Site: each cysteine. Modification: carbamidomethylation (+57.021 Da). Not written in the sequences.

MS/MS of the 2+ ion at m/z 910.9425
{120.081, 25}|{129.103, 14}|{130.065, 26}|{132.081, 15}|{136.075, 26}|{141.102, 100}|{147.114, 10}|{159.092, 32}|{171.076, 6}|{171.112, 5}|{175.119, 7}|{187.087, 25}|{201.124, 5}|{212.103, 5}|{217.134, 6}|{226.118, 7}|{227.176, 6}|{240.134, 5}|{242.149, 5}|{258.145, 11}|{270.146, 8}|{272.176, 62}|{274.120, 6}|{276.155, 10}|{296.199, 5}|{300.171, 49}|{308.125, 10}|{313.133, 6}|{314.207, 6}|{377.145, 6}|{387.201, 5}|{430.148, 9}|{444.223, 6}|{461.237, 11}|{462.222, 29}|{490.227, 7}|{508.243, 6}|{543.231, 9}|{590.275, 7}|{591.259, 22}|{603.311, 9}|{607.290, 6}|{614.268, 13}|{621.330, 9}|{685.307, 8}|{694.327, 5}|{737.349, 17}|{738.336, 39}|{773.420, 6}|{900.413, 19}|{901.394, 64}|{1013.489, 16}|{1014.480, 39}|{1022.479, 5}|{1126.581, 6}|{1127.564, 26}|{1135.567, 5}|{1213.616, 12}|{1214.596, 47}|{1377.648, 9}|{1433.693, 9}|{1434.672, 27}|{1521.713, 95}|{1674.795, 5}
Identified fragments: immonium F (120.08) | y1-H2O (129.10) | immonium Y (136.08) | y1 (147.11) | immonium W (159.09) | internal SL (201.12) | internal LL (227.18) | y2-H2O (258.15) | a2 (272.18) | internal WS (274.12) | y2 (276.16) | internal SLL-H2O (296.20) | b2 (300.17) | internal SGY (308.13) | internal SLL (314.21) | b3 (387.20) | b4 (444.22) | y4 (462.22) | y5 (591.26) | b5 (607.29) | b6 (694.33) | y6 (738.34) | y7 (901.39) | y8 (1014.48) | y9 (1127.56) | y10 (1214.60) | y11 (1377.65) | y12 (1434.67) | y13 (1521.71) | b14 (1674.80)
Possible sequences:
* LWSGYSLLYFEGQ(deam)EK (0.95)
Chemical formula: C87H121N17O26; Calculated monoisotopic mass: 1819.8669 Da; Share of listed intensity explained: 63%; Bonds covered: 12 of 14; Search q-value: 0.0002; Protein match: Collagen alpha-2(IV) chain (COL4A2, P08572); Order not fixed by the main ion series: L1-W2, G12-Q13

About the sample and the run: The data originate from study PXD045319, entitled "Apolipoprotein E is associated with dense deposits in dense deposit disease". The sample was sourced from Homo sapiens. Sample details: material: laser-microdissected glomeruli (FFPE kidney biopsy). The peptides come from proteins digested with trypsin.